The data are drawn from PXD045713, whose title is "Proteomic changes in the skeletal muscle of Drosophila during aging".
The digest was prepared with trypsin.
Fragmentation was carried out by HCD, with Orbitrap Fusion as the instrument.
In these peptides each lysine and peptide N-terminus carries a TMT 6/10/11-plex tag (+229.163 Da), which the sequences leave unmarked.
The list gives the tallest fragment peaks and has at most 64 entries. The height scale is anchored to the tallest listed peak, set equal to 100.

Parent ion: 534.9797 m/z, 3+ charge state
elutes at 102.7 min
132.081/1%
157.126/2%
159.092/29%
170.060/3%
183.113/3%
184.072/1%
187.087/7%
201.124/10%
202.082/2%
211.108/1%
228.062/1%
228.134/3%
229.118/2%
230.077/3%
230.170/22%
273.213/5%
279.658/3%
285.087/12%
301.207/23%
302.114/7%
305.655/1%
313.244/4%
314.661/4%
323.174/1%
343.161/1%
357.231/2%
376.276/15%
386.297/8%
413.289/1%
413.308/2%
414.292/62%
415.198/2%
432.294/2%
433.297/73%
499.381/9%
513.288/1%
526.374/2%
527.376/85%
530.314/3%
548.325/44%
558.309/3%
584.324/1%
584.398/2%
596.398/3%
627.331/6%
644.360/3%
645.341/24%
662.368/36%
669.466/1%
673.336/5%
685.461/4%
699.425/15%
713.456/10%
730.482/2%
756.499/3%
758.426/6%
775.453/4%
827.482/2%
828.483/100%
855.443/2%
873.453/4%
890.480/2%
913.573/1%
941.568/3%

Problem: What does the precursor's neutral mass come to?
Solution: From (m/z − 1.00728) × 3 we get 1601.917 Da.

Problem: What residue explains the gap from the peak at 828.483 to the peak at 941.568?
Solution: Subtraction gives 113.085, which matches the residue mass of leucine or isoleucine (L/I) (113.084).

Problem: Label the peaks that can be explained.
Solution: [(159.092, "imm W"), (201.124, "DL-CO internal"), (202.082, "ND-CO internal"), (228.134, "LN internal"), (229.118, "DL internal"), (230.077, "ND internal"), (230.170, "cleaved tag"), (273.213, "a1"), (301.207, "b1"), (302.114, "WD internal"), (323.174, "y4-NH3++"), (343.161, "DLN internal"), (376.276, "y1"), (386.297, "a2"), (414.292, "b2"), (415.198, "LWD internal"), (433.297, "y2"), (499.381, "a3"), (527.376, "b3"), (530.314, "y3-H2O"), (548.325, "y3"), (644.360, "y4-H2O"), (645.341, "y4-NH3"), (662.368, "y4"), (685.461, "a4"), (713.456, "b4"), (758.426, "y5-NH3"), (775.453, "y5"), (828.483, "b5"), (873.453, "y6-NH3"), (890.480, "y6"), (913.573, "a6"), (941.568, "b6")]

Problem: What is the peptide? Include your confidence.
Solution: ALLWDLNDGK
Match probability: 0.99

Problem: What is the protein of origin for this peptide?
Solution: Small ribosomal subunit protein RACK1 (Rack1, O18640), residues 217 to 226.

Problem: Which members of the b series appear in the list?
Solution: b1, b2, b3, b4, b5 and b6.